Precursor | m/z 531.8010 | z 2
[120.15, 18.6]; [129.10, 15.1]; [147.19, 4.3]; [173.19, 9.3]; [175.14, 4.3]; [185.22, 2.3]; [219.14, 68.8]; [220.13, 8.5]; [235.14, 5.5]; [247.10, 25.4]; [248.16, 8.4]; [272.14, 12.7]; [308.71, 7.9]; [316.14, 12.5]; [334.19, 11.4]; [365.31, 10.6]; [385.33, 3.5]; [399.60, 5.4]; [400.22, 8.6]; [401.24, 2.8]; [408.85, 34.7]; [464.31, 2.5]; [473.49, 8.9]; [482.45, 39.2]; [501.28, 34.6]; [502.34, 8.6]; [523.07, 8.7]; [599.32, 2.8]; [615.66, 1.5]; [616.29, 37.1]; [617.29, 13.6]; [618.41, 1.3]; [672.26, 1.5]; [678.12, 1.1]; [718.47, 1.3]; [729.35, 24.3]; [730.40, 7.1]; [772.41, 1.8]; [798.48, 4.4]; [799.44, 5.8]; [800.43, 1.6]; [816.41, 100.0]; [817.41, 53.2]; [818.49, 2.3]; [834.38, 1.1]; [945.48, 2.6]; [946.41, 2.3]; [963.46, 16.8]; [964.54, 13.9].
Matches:
1. VFSLDTKPR (0.99)
Chemical formula: C48H79N13O14
Theoretical neutral mass: 1061.5869 Da
Share of listed intensity explained: 85%
Bond coverage: 8 of 8
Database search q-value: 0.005
Neutral mass: 1061.587 Da
Specificity: one end was not made by the enzyme
Labelled peaks:
[120.15, 18.6] immonium F; [129.10, 15.1] ?; [147.19, 4.3] ?; [173.19, 9.3] ?; [175.14, 4.3] y(1); [185.22, 2.3] ?; [219.14, 68.8] a(2); [220.13, 8.5] ?; [235.14, 5.5] ?; [247.10, 25.4] b(2); [248.16, 8.4] ?; [272.14, 12.7] y(2); [308.71, 7.9] y(5)^2; [316.14, 12.5] b(3)-H2O; [334.19, 11.4] b(3); [365.31, 10.6] y(6)^2; [385.33, 3.5] ?; [399.60, 5.4] ?; [400.22, 8.6] y(3); [401.24, 2.8] y(3) 13C; [408.85, 34.7] y(7)^2; [464.31, 2.5] ?; [473.49, 8.9] ?; [482.45, 39.2] y(8)^2; [501.28, 34.6] y(4); [502.34, 8.6] y(4) 13C; [523.07, 8.7] precursor-H2O^2; [599.32, 2.8] y(5)-NH3; [615.66, 1.5] ?; [616.29, 37.1] y(5); [617.29, 13.6] y(5) 13C; [618.41, 1.3] ?; [672.26, 1.5] ?; [678.12, 1.1] ?; [718.47, 1.3] ?; [729.35, 24.3] y(6); [730.40, 7.1] y(6) 13C; [772.41, 1.8] ?; [798.48, 4.4] y(7)-H2O; [799.44, 5.8] y(7)-NH3; [800.43, 1.6] y(7)-NH3 13C; [816.41, 100.0] y(7); [817.41, 53.2] y(7) 13C; [818.49, 2.3] ?; [834.38, 1.1] ?; [945.48, 2.6] y(8)-H2O; [946.41, 2.3] ?; [963.46, 16.8] y(8); [964.54, 13.9] ?.

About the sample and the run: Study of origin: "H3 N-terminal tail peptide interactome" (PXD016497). Species: Xenopus laevis. Conditions of this sample: material: egg extract; extract: biotinylated H3.3 N-terminal tail peptide pull-down, streptavidin beads. The enzyme used for digestion was trypsin. Measured on Orbitrap Fusion (HCD). Low-resolution MS/MS; allow 0.5 m/z on fragment masses.